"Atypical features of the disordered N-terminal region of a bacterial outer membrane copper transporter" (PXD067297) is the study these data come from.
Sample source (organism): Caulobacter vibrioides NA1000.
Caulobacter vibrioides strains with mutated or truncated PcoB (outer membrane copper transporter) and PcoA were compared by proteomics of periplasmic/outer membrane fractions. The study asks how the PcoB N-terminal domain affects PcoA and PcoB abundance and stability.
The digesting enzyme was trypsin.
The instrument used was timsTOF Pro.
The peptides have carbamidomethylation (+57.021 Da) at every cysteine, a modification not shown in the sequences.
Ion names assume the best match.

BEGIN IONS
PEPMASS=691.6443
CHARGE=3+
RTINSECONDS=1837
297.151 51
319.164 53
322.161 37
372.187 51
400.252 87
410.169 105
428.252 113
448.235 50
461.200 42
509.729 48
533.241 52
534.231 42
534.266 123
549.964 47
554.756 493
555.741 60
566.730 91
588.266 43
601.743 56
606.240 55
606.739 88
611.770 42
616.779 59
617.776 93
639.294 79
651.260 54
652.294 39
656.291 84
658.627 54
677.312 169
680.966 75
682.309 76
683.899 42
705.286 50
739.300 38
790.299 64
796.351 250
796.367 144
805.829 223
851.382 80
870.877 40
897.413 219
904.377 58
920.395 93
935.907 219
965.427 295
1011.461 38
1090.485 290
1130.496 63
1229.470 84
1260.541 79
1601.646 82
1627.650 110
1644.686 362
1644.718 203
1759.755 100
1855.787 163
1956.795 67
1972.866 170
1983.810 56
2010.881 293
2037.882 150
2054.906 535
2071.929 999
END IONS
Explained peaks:
mz,ion
534.266,y5
796.351,y7 +DF
897.413,y8 +T
1011.461,y9 +N
554.756,y10^2 +P
611.770,y11^2 +N
658.627,y19^3
428.252,b4
851.382,b9
965.427,b10 +N
1090.485,y10-18
1627.650,y16-18
870.877,y17-18^2
1855.787,y18-17
1956.795,y19-17
297.151,b3-18
1260.541,b13-17
Peptide call: VTNIGGDGLNPNTDFSQGSR and an aluminium ion in place of three protons (+23.958 Da), position not fixed by the fragments
ID confidence: toss-up, 40%
Close rivals: something unlisted - toss-up, 60%
Observed mass: 2071.911 Da